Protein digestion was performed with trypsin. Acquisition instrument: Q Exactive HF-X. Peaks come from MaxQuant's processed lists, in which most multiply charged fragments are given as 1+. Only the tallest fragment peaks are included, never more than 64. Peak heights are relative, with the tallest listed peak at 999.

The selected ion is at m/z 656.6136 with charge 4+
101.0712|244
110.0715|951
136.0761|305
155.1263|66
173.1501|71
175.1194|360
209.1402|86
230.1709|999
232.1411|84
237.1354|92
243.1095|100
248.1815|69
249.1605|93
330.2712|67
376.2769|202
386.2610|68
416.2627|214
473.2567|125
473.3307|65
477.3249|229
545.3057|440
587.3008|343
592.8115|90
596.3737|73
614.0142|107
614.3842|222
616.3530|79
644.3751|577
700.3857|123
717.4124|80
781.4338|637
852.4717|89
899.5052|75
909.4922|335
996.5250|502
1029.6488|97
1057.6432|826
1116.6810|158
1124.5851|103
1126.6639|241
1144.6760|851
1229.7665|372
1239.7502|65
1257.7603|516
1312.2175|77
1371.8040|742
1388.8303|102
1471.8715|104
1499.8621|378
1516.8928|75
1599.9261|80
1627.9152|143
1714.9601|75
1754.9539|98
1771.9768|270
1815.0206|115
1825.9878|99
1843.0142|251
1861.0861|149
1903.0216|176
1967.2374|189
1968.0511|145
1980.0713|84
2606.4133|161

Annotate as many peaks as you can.
175.1194 y1+ +R, 416.2627 y3+ +LQ, 545.3057 y4+ +E, 644.3751 y5+ +V, 781.4338 y6+ +H, 852.4717 y7+ +A, 909.4922 y8+ +G, 996.5250 y9+ +S, 1124.5851 y10+ +Q, 473.2567 b3+ +(tmt)-GGE, 587.3008 b4+ +N, 700.3857 b5+ +I, 1057.6432 b6+ +K(tmt), 1144.6760 b7+ +S, 1257.7603 b8+ +I, 1371.8040 b9+ +N, 1499.8621 b10+ +Q, 1627.9152 b11+ +Q, 1714.9601 b12+ +S, 1771.9768 b13+ +G, 1843.0142 b14+ +A, 1980.0713 b15+ +H, 1126.6639 b7-H2O+, 1239.7502 b8-H2O+, 1754.9539 b13-NH3+, 1825.9878 b14-NH3+, 1029.6488 a6+, 1116.6810 a7+, 1229.7665 a8+, 1471.8715 a10+, 1599.9261 a11+, 1815.0206 a14+, 1312.2175 precursor++, 209.1402 internal HV-CO, 237.1354 internal HV, 243.1095 internal NQ, 101.0712 immonium Q, 110.0715 immonium H, 230.1709 intact tag

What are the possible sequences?
(tmt)-GGENIK(tmt)SINQQSGAHVELQR (99%)

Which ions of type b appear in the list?
b3, b4, b5, b6, b7, b8, b9, b10, b11, b12, b13, b14 and b15.

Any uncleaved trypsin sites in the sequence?
The number of missed sites is 1: after K6.

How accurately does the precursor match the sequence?
The calculated m/z comes out at 656.6134, for an error of +0.4 ppm.